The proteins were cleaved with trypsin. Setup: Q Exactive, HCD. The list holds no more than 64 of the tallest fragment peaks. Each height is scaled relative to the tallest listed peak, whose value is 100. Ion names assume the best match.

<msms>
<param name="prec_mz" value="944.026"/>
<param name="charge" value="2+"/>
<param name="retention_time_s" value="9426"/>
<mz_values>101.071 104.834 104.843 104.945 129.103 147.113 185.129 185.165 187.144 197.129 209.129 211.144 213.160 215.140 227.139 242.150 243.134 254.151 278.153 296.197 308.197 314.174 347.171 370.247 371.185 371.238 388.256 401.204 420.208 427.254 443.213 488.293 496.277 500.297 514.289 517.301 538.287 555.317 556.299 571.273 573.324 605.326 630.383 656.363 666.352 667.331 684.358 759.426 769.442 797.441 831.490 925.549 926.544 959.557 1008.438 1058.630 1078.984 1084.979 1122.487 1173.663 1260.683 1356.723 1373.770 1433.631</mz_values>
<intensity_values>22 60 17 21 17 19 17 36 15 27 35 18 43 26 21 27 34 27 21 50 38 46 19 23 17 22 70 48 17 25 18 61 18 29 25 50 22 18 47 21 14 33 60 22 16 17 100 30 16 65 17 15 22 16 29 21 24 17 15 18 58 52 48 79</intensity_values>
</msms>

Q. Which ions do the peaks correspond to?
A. Imm-Q = 101.071, y1-H2O = 129.103, y1 = 147.113, b3-H2O = 254.151, b4 = 401.204, y4 = 420.208, b5-H2O = 496.277, b5 = 514.289, y5 = 605.326, y7 = 831.490, y8 = 959.557, y9 = 1058.630, y10 = 1173.663, y11 = 1260.683, y12 = 1373.770

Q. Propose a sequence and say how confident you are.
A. GTIEILSDVQLIK[+57.0215]TGDK
Confidence in the match: 0.90

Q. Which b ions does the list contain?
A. b4 and b5.

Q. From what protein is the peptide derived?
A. Large ribosomal subunit protein uL10 (RPLP0, P47826, Gallus gallus), residues 150 to 166; the same sequence is also encoded elsewhere (other genes: 9).